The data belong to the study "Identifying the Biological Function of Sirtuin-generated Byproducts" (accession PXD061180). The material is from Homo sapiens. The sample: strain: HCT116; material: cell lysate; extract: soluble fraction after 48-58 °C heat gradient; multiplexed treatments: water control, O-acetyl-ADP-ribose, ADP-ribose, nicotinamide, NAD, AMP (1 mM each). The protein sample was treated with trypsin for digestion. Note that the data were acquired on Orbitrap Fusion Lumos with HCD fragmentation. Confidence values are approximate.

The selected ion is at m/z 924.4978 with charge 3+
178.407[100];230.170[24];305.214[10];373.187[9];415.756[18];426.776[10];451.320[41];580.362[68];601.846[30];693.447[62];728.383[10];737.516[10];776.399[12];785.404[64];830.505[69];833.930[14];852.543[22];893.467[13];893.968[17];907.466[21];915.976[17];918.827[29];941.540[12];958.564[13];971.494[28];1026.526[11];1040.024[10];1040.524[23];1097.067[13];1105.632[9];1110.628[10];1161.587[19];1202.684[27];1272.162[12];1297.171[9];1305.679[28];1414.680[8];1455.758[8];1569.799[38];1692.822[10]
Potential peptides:
  [TMTpro]-K[TMTpro]DEESGGGSNPFQHLEK[TMTpro] (99%)
Mods: a TMTpro tag on the N-terminus, a TMTpro tag on K1 and a TMTpro tag on K17
Chemical formula: C102[13C]21H194N26[15N]6O39
Explained intensity: 71%
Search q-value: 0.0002
From protein: Coatomer subunit gamma-1 (COPG1, Q9Y678)
Taxon: Homo sapiens
Stretches of unproven order: S5-S9
Fragment annotation:
* 305.214 = cleaved tag
* 373.187 = internal PFQ
* 415.756 = y4(2+)
* 426.776 = b2(2+)
* 451.320 = y1
* 580.362 = y2
* 601.846 = y7(2+)
* 693.447 = y3
* 728.383 = b9(2+)
* 737.516 = b1
* 776.399 = b10-H2O(2+)
* 785.404 = b10(2+)
* 830.505 = y4
* 833.930 = b11(2+)
* 852.543 = b2
* 907.466 = b12(2+)
* 918.827 = p-NH3(3+)
* 941.540 = y5-NH3
* 958.564 = y5
* 971.494 = b13(2+)
* 1040.024 = b14(2+)
* 1040.524 = b14(2+) iso1
* 1105.632 = y6
* 1110.628 = b4
* 1202.684 = y7
* 1455.758 = b9
* 1569.799 = b10